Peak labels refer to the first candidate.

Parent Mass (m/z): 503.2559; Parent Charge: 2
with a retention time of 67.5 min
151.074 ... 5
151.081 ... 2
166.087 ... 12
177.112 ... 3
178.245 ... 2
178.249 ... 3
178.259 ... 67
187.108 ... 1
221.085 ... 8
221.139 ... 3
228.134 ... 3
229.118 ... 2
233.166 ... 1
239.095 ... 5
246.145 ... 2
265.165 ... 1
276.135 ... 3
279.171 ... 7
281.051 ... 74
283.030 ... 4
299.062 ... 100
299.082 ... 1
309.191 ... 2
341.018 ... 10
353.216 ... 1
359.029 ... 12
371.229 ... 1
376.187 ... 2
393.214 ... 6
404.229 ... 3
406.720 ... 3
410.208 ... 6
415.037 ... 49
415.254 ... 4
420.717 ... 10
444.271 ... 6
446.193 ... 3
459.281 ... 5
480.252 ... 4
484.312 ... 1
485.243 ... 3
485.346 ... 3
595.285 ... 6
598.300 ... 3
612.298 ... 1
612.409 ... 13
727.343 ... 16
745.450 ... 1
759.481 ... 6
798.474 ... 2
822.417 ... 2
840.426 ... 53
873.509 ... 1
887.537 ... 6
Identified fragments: y1 166.087 | y2 279.171 | b7^2 420.717 | b5 598.300 | b6 727.343 | b7-18 822.417 | b7 840.426
Proposed sequence: LEHFAELF (85%) or none of these (15%)
Elemental formula: C49H68N10O13; Calculated monoisotopic mass: 1004.4967 Da; Mass error: +0.5 ppm; Matched intensity: 18%; Organism: Homo sapiens; Precursor neutral mass: 1004.497 Da; Stretches of unproven order: L1-A5

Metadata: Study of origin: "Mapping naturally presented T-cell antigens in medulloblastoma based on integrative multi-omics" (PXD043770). The sample was taken from Homo sapiens. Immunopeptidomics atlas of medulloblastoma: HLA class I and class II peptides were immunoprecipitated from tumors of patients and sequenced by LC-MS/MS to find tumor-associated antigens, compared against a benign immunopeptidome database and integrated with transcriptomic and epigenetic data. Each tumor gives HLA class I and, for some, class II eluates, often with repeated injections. Recorded for this sample: material: brain tumor tissue; clinical group: medulloblastoma; extract: HLA class I immunoprecipitation (W6/32). The workflow contained no protease digestion step. MS2 spectra: CID, acquired on Orbitrap Fusion Lumos.